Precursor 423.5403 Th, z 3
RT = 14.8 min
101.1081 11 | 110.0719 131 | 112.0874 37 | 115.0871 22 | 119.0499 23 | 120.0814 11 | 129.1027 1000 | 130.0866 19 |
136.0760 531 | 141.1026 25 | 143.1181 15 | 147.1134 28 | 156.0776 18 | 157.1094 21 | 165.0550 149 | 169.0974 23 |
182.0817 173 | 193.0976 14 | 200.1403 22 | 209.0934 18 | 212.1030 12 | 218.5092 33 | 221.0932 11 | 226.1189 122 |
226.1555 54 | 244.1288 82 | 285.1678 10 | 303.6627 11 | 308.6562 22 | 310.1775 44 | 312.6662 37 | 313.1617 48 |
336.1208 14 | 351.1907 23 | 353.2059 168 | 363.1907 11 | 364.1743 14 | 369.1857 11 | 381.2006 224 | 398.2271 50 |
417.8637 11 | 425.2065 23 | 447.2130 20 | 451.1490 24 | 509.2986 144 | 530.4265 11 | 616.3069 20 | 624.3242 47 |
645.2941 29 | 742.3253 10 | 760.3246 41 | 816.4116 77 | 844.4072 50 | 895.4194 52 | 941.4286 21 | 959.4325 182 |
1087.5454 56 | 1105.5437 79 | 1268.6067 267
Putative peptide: RSHKDGYDKY (prob. 0.99)
Explained intensity: 56%
Backbone bonds with an ion: 6 of 9
From protein: Lysine-specific histone demethylase 2 (KDM1B, Q8NB78)
Observed mass: 1267.599 Da
Fragment annotation:
mz,ion
182.0817,y1
310.1775,y2
425.2065,y3
645.2941,y5
760.3246,y6
381.2006,b3
509.2986,b4
624.3242,b5
312.6662,b5++
844.4072,b7
959.4325,b8
1087.5454,b9
363.1907,b3-H2O
364.1743,b3-NH3
303.6627,b5-H2O++
941.4286,b8-H2O
353.2059,a3
816.4116,a7
417.8637,precursor-NH3+++
1268.6067,precursor
193.0976,internal GY-CO
221.0932,internal GY
244.1288,internal KD
336.1208,internal DGY
451.1490,internal DGYD
101.1081,immonium K
110.0719,immonium H
112.0874,immonium R-NH3
136.0760,immonium Y

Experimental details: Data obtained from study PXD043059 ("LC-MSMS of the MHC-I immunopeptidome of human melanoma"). Material from Homo sapiens was analysed. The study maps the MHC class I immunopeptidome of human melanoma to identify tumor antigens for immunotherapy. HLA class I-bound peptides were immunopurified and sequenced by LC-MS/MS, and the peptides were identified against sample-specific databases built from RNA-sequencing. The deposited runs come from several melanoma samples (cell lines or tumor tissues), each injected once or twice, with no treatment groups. Conditions of this sample: extract: MHC class I immunoprecipitated peptides. The peptides under study were measured in the absence of a protease digestion step. Instrument for these spectra: orbitrap.